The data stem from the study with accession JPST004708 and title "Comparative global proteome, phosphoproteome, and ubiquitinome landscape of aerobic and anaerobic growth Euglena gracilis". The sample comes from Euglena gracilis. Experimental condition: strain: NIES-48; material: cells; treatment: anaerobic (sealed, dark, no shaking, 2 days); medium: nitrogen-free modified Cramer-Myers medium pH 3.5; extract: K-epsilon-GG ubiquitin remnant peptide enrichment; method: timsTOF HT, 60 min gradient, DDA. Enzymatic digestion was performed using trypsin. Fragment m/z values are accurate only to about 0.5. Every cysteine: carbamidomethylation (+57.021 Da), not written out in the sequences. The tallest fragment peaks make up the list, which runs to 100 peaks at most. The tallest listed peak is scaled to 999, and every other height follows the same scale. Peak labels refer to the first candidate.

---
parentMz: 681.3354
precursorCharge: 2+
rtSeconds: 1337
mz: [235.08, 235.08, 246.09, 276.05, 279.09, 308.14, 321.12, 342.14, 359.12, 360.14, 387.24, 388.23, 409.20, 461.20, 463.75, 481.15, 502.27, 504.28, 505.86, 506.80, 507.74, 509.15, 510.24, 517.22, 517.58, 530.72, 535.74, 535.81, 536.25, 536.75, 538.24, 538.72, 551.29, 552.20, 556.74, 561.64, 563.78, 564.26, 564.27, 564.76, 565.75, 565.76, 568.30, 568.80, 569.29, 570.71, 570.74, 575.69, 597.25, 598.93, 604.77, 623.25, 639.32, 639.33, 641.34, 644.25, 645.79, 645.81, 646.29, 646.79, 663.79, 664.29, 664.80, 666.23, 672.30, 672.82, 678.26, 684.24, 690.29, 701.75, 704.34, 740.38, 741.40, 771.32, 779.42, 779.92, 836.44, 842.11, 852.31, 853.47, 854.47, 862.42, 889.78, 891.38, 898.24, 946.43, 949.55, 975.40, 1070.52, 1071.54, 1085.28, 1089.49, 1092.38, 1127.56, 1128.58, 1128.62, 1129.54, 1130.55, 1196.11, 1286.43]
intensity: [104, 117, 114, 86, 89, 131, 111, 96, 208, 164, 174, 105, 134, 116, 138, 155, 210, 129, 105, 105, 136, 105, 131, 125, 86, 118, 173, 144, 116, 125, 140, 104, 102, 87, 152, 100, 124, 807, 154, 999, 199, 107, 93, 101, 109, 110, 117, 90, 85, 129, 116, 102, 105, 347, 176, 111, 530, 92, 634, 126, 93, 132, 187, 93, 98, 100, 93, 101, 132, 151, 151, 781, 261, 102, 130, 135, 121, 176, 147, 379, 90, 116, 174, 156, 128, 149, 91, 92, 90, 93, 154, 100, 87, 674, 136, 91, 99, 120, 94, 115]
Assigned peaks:
387.24 → y3
502.27 → y4
639.33 → y5
740.38 → y6
853.47 → y7
1070.52 → y9
1127.56 → y10
564.76 → y10^2
646.29 → y11^2
235.08 → b2
509.15 → b5
975.40 → b9
836.44 → y7-NH3
321.12 → a4
481.15 → a5
672.30 → prec-H2O^2
741.40 → y6 13C
854.47 → y7 13C
1128.58 → y10 13C
Best hit: AYGGCLTHDLVR
Probability: 99%
Chemical formula: C58H92N18O18S; Monoisotopic mass: 1360.6558 Da; Cleavages seen: 8 of 11; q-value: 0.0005; From protein: 60S large subunit ribosomal protein eL34 (A0A7L5NVS1); Precursor neutral mass: 1360.656 Da; Order not fixed by the main ion series: G4-C5, L10-R12